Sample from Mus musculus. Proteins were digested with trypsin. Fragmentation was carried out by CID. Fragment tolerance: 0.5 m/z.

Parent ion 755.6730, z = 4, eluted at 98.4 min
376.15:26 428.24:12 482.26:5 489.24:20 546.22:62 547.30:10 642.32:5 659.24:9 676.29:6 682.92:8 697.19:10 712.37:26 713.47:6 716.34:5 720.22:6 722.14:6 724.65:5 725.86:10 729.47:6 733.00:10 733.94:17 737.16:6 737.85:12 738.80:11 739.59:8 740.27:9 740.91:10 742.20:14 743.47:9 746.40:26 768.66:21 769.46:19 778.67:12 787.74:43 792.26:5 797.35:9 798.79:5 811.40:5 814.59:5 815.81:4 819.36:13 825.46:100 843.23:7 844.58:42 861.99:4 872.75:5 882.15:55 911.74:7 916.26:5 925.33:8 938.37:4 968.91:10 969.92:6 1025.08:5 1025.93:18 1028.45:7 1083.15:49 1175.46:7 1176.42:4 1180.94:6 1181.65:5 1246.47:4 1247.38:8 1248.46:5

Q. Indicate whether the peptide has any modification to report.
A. Yes, this peptide has a TMT 6/10/11-plex tag on the N-terminus and a TMT 6/10/11-plex tag on K24.

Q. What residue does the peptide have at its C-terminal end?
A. K = lysine.

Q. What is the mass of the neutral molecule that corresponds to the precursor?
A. That works out to 3018.663 Da: (m/z − 1.00728) × 4.

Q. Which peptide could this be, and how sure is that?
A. [TMT6plex]-EHAATLEEELALGQQSLDPVLGLK[TMT6plex] (secure)

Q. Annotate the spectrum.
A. 376.15 -> y1 +K[TMT6plex], 489.24 -> y2 +L, 546.22 -> y3 +G, 659.24 -> y4 +L, 428.24 -> y6++ +PV, 742.20 -> y12++, 798.79 -> y13++ +L, 712.37 -> b11++, 768.66 -> b12++ +L, 797.35 -> b13++ +G, 925.33 -> b15++ +QQ, 968.91 -> b16++ +S, 1025.93 -> b17++ +L, 1083.15 -> b18++ +D, 1180.94 -> b20++ +PV, 642.32 -> y4-NH3, 547.30 -> y3 isotope

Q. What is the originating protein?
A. Protein O-linked-mannose beta-1,4-N-acetylglucosaminyltransferase 2 (Pomgnt2, Q8BW41), residues 27 to 50.

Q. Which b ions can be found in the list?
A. b11, b12, b13, b15, b16, b17, b18 and b20.

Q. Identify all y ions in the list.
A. y1, y2, y3, y4, y6, y12 and y13.